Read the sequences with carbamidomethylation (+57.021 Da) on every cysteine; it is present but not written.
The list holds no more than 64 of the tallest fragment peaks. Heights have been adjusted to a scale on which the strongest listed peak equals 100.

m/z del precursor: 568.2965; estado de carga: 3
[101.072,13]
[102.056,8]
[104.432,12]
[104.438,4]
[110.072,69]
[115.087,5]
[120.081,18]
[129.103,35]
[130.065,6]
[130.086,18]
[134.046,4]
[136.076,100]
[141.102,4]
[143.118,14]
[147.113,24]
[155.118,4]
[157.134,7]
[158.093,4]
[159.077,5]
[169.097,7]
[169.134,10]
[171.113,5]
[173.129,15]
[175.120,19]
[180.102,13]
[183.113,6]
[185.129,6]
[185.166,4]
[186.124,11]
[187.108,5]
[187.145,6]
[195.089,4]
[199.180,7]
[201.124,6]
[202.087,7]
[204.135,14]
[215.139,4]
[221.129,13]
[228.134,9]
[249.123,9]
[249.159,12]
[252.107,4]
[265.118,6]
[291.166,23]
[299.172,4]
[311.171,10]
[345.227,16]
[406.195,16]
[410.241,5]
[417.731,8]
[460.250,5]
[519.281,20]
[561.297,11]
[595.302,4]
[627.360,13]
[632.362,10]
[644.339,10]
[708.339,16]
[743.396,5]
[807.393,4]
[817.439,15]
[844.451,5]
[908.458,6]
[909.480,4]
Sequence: YLGGHGTSLGGAIIDSGK, probable
PTMs: none
Chemical formula: C74H119N21O25
Share of listed intensity explained: 60%
Bond coverage: 7 of 17
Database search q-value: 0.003
From protein: O-acetylhomoserine aminocarboxypropyltransferase (L490_0814, A0ABR4RHG6)
Location: 213-230
Stretches of unproven order: Y1-L9, G10-A12
Assigned peaks:
110.072 → imm(H)
129.103 → y1-H2O
130.086 → y1-NH3
136.076 → imm(Y)
143.118 → internal LG-CO
147.113 → y1
157.134 → internal AI-CO
159.077 → internal GT
171.113 → internal LG
173.129 → internal SL-CO
183.113 → internal SL-H2O
185.129 → internal AI
186.124 → y2-H2O
187.108 → y2-NH3
195.089 → y4-NH3^2+
201.124 → internal SL
204.135 → y2
228.134 → internal LGG
249.159 → a2
252.107 → internal GGH
291.166 → y3
299.172 → internal LGGA
406.195 → y4
519.281 → y5
632.362 → y6
743.396 → y8-NH3
817.439 → y9

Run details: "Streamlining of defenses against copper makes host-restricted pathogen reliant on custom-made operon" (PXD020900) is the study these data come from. Sample origin: Bordetella bronchiseptica. Experimental condition: material: cells; medium: Stainer-Scholte medium. The proteins underwent trypsin digestion. Source instrument: Q Exactive.